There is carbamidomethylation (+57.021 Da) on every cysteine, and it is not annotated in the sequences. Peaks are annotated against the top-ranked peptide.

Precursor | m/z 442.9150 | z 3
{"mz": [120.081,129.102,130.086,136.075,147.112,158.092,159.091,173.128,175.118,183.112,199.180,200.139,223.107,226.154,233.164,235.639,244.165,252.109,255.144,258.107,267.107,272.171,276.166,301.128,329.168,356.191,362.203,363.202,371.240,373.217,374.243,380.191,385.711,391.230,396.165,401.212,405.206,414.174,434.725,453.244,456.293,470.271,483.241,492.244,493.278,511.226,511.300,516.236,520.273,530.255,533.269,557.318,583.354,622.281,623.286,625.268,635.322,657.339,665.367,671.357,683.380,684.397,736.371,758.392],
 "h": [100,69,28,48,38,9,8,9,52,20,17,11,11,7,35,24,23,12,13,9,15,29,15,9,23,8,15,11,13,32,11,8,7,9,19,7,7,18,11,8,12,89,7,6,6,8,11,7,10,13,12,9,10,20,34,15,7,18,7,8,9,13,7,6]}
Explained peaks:
158.092 → y1-NH3
175.118 → y1
235.639 → y4++
255.144 → b3-H2O
276.166 → y2
356.191 → y3-NH3
373.217 → y3
401.212 → b4
453.244 → y4-NH3
470.271 → y4
530.255 → b5
583.354 → y5
684.397 → y6
Sequence: SGKQEITLPPTR
Reliability: very strong
Mods: none | Mass error: -5.4 ppm | Share of listed intensity explained: 25% | Bonds covered: 8 of 11 | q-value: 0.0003 | Protein: Cell surface glycoprotein MUC18 (Mcam, Q8R2Y2) | Position in protein: 595-606 | Species: Mus musculus | Measured neutral mass: 1325.723 Da | Order taken from the database: S1-Q4
Another precursor seems to contribute: QSNWVPR, charge 2, m/z 443.73; its peaks: y2 272.171, y3 371.240, y4 557.318, y5 671.357, y6 758.392

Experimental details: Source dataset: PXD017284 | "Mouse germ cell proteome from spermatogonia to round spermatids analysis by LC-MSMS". In terms of species, the sample is from Mus musculus. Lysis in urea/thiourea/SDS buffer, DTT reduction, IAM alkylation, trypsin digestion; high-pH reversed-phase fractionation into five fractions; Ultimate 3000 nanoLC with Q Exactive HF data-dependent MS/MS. The sample: material: male germ cells; fraction: fraction 3. For digestion, trypsin was used. Fragmentation was carried out by HCD, with Q Exactive HF as the instrument.